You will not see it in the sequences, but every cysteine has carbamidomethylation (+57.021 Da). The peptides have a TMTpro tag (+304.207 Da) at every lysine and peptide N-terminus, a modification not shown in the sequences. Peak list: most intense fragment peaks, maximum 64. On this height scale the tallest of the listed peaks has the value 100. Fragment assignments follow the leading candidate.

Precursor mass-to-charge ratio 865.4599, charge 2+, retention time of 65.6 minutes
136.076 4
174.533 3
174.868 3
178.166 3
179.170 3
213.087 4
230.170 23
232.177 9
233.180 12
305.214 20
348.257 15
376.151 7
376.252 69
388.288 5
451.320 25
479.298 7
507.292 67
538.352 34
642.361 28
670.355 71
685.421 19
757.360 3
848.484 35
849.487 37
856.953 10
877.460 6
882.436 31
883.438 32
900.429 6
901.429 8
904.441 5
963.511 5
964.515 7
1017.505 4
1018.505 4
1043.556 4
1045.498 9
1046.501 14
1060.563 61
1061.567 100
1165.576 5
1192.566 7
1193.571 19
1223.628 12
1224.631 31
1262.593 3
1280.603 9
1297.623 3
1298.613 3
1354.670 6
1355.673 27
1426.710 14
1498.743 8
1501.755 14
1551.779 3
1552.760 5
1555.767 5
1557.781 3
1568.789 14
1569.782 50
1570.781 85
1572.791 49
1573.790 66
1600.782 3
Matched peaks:
- 451.32: y1
- 538.35: y2
- 685.42: y3
- 848.48: y4
- 963.51: y5
- 1060.56: y6
- 1223.63: y7
- 1354.67: y8
- 376.25: b1
- 507.29: b2
- 670.36: b3
- 882.44: b5
- 1045.50: b6
- 1192.57: b7
- 348.26: a1
- 479.30: a2
- 642.36: a3
- 1017.51: a6
- 856.95: precursor-NH3^2+
- 213.09: int. PD
- 376.15: int. YPD
- 136.08: immonium Y
- 305.21: cleaved tag
- 849.49: y4 isotope
- 883.44: b5 isotope
- 1018.51: a6 isotope
First choice: AMYPDYFSK
P(correct): 99%
PTMs: only the fixed ones
Calculated mass: 1728.9042 Da
Matched intensity: 50%
From protein: NADH dehydrogenase [ubiquinone] 1 beta subcomplex subunit 9 (Ndufb9, Q9CQJ8)
Taxon: Mus musculus
Precursor neutral mass: 1728.905 Da

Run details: The biological material was derived from Mus musculus. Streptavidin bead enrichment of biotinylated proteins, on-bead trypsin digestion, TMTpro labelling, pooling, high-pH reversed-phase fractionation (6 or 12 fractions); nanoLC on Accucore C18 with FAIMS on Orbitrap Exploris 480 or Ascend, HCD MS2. Recorded for this sample: extract: streptavidin-enriched biotinylated proteins; fraction: fraction 8. Proteins were proteolysed with trypsin. Frag. method: HCD.